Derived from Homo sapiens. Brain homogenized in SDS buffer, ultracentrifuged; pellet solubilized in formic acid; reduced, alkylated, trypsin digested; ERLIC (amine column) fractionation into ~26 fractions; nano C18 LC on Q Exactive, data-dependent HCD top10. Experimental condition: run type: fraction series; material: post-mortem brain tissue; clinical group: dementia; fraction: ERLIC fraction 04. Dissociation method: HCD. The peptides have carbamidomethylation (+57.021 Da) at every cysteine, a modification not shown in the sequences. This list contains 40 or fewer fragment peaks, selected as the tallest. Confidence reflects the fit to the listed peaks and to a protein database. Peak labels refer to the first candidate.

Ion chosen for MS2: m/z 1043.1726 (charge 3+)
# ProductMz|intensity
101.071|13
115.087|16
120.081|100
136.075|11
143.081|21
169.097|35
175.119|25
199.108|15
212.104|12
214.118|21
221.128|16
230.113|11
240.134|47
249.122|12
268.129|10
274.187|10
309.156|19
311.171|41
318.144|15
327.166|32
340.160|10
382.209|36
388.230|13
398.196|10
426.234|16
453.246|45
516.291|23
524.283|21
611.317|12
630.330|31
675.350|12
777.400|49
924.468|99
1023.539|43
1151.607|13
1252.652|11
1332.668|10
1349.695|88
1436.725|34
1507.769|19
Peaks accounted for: 175.119 = y1, 274.187 = y2, 388.230 = y3, 516.291 = y5, 630.330 = y6, 777.400 = y7, 924.468 = y8, 1023.539 = y9, 1252.652 = y11, 1349.695 = y12, 675.350 = y12^2+, 1436.725 = y13, 1507.769 = y14, 143.081 = b2, 214.118 = b3, 311.171 = b4, 382.209 = b5, 453.246 = b6, 524.283 = b7, 611.317 = b8, 1332.668 = y12-NH3, 115.087 = a2, 169.097 = AP internal, 199.108 = PT internal, 212.104 = PN internal, 221.128 = FT-CO internal, 230.113 = TQ internal, 240.134 = AAP internal, 249.122 = FT internal, 309.156 = PTQ-H2O internal, 327.166 = PTQ internal, 340.160 = PNQ internal, 426.234 = PTQV internal, 101.071 = Q immonium, 120.081 = F immonium
Best match: AAAPAAASGPNQMSFTFASPTQVFFNGANVR - 99%
Explained intensity: 95% | Cleavages seen: 19 of 30 | Protein: ATP synthase F(1) complex subunit delta, mitochondrial (ATP5F1D, P30049) | Species: Homo sapiens